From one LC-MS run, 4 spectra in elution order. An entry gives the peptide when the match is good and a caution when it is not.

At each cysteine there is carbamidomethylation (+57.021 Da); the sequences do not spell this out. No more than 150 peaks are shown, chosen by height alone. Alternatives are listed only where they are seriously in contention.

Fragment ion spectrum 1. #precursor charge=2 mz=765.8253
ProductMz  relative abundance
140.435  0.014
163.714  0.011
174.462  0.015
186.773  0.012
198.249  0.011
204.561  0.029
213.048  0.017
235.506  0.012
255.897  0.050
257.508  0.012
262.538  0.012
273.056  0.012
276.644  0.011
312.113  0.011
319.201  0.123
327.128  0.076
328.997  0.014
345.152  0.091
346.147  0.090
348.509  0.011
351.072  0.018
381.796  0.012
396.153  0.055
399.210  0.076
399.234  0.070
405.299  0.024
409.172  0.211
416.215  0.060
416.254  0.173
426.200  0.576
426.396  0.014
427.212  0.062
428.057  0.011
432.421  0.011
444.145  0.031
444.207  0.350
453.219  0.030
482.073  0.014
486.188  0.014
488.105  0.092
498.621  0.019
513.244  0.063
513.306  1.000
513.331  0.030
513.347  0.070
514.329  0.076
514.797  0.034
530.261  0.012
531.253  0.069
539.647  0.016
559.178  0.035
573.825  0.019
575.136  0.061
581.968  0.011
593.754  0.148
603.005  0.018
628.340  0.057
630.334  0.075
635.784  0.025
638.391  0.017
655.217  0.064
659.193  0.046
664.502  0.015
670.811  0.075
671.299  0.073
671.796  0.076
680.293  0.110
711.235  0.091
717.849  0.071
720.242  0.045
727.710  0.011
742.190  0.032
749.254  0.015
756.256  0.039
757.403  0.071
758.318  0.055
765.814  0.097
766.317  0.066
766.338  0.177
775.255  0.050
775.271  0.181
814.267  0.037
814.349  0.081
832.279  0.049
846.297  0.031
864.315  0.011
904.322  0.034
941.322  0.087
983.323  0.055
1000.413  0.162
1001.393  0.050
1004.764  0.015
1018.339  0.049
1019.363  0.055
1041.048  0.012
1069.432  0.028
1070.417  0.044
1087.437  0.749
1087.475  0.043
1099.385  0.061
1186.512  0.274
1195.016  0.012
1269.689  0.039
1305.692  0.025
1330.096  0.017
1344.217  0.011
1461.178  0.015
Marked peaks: 319.20 [y3], 327.13 [b4-H2O], 399.23 [y4-NH3], 416.22 [a5], 416.25 [y4], 426.20 [b5-H2O], 444.21 [b5], 513.24 [b6-H2O], 513.31 [y5], 531.25 [b6], 593.75 [y10^2], 628.34 [y6], 671.30 [y12-NH3^2], 671.80 [y12-NH3^2 M+1], 756.26 [b7-H2O], 1000.41 [y8], 1018.34 [b9], 1069.43 [y9-H2O], 1070.42 [y9-NH3], 1087.44 [y9], 1186.51 [y10]
Candidate peptides:
1) GDATVSY[+79.9663]EDPPTAK 99%

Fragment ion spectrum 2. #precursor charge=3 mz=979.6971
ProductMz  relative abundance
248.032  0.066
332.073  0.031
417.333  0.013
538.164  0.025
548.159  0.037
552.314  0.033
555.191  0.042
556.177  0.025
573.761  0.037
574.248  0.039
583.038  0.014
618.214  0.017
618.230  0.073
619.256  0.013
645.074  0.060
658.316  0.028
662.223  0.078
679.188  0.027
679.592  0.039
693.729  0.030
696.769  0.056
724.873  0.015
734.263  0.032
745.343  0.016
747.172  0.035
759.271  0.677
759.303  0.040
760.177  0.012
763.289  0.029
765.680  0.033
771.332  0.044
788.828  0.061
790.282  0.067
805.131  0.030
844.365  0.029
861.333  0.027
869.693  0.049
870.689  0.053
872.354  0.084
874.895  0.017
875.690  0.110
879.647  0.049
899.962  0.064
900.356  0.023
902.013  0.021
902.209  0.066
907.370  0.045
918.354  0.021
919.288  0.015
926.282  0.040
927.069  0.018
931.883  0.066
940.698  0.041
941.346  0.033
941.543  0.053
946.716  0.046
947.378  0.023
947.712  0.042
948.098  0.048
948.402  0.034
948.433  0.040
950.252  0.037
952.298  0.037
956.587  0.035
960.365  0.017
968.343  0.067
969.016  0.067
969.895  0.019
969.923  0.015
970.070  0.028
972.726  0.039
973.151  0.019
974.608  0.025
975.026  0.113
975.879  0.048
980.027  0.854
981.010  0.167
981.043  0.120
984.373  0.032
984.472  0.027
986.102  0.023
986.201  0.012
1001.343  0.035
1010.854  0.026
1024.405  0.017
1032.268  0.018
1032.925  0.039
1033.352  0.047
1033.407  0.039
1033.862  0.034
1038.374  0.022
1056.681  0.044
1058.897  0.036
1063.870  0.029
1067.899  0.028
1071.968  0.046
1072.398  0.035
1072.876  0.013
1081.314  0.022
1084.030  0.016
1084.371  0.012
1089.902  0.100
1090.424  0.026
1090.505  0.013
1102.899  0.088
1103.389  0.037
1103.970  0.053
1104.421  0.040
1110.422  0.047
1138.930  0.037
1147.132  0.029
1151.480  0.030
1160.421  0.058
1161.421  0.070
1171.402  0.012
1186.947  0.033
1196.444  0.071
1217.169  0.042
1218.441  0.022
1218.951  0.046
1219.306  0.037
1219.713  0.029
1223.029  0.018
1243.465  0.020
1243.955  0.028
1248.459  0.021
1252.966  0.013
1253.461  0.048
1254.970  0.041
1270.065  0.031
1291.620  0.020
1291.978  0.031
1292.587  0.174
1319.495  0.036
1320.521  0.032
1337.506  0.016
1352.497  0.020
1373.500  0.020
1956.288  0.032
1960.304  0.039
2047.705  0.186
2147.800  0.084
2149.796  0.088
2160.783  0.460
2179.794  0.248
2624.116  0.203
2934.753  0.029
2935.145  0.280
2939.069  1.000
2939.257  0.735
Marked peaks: 618.23 [b6], 662.22 [y4], 759.27 [y5], 790.28 [b8], 861.33 [b16^2], 872.35 [y6], 918.35 [b9], 941.35 [y23^3], 1001.34 [y15-H2O^2], 1033.35 [b18^2], 1033.86 [b18^2 M+1], 1089.90 [b19^2], 1102.90 [y17^2], 1160.42 [y18^2], 1186.95 [b21-H2O^2], 1252.97 [y20^2], 1352.50 [y22-NH3^2], 2047.71 [b18-H2O], 2147.80 [y16], 2160.78 [b19-H2O]
Candidate peptides:
1) DTSENADGQSDENKDDY[+79.9663]TIPDEY[+79.9663]R 80%
2) none of these 20%

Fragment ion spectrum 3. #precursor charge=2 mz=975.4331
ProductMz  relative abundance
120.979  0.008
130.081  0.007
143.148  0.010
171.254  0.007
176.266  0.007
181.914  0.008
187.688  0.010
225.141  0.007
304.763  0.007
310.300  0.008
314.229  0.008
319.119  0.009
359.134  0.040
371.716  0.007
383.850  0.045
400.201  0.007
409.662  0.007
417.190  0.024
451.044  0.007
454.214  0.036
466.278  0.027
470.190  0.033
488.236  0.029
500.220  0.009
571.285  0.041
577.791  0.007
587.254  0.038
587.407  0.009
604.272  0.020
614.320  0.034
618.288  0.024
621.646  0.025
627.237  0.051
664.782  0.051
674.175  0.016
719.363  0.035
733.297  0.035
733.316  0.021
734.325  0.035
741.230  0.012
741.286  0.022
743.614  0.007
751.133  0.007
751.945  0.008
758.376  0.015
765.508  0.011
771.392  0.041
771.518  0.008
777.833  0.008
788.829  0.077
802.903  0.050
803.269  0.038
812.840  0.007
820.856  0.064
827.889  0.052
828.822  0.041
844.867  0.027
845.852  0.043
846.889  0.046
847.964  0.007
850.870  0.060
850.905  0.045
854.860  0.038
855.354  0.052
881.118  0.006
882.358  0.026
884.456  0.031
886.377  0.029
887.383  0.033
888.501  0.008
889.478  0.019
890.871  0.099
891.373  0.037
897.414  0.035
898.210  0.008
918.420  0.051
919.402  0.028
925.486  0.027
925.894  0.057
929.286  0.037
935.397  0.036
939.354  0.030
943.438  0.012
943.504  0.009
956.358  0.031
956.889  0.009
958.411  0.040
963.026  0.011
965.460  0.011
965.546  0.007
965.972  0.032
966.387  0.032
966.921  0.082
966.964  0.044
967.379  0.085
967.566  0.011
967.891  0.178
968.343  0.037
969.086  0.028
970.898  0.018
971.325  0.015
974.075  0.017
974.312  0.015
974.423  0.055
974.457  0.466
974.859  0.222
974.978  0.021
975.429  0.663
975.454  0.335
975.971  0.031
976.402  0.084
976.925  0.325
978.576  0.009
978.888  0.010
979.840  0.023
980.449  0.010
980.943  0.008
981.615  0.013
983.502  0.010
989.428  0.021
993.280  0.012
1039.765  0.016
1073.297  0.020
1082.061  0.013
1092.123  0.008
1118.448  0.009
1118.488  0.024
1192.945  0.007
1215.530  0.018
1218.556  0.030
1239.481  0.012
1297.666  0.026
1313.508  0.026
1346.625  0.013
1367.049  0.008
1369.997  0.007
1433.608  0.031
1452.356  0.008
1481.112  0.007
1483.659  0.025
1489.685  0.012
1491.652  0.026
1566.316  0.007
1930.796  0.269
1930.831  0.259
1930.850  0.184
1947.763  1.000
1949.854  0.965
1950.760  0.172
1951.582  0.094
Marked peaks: 500.22 [b5-NH3], 587.25 [b6-NH3], 604.27 [b6], 618.29 [y5], 664.78 [y11-H2O^2], 733.32 [y6], 845.85 [y15-H2O^2], 854.86 [y15^2], 855.35 [y15^2 M+1], 943.44 [b9-H2O], 966.92 [precursor-NH3^2], 975.43 [precursor^2], 989.43 [y8], 1118.49 [y9], 1433.61 [y12], 1949.85 [precursor]
Candidate peptides:
1) QLGSMSLDEQQDNNNEK 90%

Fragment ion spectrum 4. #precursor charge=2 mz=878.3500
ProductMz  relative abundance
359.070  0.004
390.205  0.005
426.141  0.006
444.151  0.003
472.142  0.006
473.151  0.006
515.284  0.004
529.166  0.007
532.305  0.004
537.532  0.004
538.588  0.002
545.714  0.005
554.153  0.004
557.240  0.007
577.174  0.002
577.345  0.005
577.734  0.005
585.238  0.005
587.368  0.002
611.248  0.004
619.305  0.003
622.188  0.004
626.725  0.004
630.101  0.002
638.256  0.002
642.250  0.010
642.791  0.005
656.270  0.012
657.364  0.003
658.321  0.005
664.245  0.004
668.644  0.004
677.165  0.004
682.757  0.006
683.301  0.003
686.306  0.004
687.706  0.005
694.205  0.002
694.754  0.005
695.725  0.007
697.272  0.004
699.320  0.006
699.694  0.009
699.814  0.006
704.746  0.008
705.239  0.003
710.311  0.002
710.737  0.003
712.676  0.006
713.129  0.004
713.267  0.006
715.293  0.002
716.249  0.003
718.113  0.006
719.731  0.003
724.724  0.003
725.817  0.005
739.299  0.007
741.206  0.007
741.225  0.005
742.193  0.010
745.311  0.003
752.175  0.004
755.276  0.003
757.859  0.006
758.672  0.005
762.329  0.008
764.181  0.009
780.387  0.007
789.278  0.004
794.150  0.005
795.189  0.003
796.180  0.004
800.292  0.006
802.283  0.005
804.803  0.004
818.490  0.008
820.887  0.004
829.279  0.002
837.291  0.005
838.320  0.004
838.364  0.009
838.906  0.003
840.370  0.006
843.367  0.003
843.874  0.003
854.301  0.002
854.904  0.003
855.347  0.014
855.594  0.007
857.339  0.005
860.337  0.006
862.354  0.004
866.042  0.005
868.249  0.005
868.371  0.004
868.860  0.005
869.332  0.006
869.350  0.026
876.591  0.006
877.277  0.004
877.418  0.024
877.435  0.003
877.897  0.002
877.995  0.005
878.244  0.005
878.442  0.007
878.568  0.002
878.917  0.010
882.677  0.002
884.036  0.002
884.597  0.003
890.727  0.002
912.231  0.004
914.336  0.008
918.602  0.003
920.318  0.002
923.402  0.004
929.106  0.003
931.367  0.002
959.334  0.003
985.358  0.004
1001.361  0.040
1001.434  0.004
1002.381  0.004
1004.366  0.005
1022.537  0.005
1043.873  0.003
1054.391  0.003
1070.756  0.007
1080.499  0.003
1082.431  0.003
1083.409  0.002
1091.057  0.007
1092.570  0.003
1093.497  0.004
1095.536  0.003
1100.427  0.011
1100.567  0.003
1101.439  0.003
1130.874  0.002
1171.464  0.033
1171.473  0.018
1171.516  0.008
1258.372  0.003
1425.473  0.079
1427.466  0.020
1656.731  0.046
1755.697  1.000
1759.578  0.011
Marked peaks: 359.07 [b2], 444.15 [a3], 472.14 [b3], 557.24 [a4], 577.73 [y10-NH3^2], 585.24 [b4], 638.26 [b5-H2O], 642.79 [y11^2], 656.27 [b5], 697.27 [b11^2], 699.32 [y12^2], 800.29 [y6], 869.35 [precursor-H2O^2], 914.34 [y7], 1001.36 [y8], 1082.43 [y9-H2O], 1083.41 [y9-NH3], 1100.43 [y9], 1101.44 [y9 M+1], 1171.47 [y10], 1755.70 [precursor]
Candidate peptides:
1) Y[+79.9663]DLIAVSNHY[+79.9663]GGMR 40%
2) Y[+79.9663]DLIAVS[+79.9663]NHYGGMR 20%
3) none of these 40%
These differ only in where the modification sits.

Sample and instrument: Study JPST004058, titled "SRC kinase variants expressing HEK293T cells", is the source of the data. Source organism: Homo sapiens. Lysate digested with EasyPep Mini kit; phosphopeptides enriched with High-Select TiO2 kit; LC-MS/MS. Recorded for this sample: strain: HEK293T; material: cell lysate; extract: TiO2 phosphopeptide enrichment. enzyme=trypsin.